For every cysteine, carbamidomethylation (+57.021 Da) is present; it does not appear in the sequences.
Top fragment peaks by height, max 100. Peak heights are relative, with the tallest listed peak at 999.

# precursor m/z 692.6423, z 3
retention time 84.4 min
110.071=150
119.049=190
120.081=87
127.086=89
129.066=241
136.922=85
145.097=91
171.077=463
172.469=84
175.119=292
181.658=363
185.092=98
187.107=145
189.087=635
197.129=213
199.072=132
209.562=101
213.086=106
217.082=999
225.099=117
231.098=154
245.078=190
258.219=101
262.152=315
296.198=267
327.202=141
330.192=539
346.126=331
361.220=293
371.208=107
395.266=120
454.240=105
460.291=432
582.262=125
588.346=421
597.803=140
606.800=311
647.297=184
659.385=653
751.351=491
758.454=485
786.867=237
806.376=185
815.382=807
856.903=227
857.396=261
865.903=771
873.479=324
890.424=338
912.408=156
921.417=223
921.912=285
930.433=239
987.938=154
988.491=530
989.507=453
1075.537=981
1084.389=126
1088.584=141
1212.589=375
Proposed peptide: TDETGASSDHSDDVAQVVSR
Reliability: confident
PTMs: none; Precursor mass error: +0.5 ppm; Share of listed intensity explained: 73%; Bond coverage: 16 of 19; Source protein: Conserved protein (dapE2, L7N684); Location: 2-21; Measured neutral mass: 2074.905 Da
Matched peaks: 217.082 b2 | 1075.537 y10 | 815.382 y16++ | 865.903 y17++ | 659.385 y6 | 189.087 a2 | 330.192 y6++ | 751.351 y14++ | 758.454 y7 | 460.291 y4 | 588.346 y5 | 1212.589 y11 | 346.126 b3 | 873.479 y8 | 262.152 y2 | 606.800 y11++ | 361.220 y3 | 175.119 y1 | 921.912 y18-NH3++ | 857.396 y17-NH3++ | 129.066 internal GA | 930.433 y18++ | 786.867 y15++ | 856.903 y17-H2O++ | 921.417 y18-H2O++ | 245.078 internal DE | 806.376 y16-H2O++ | 231.098 internal ET | 987.938 y19++ | 110.071 imm. H | 187.107 internal VS | 327.202 internal QVV | 597.803 y11-H2O++ | 199.072 b2-H2O | 225.099 internal HS | 213.086 internal ET-H2O

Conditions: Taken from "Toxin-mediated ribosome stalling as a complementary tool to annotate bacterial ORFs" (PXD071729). Sample organism: Mycobacterium tuberculosis H37Rv. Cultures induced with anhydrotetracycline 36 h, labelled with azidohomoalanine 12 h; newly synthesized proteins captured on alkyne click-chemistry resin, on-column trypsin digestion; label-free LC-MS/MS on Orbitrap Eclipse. The peptides come from proteins digested with trypsin. Run on Orbitrap Eclipse.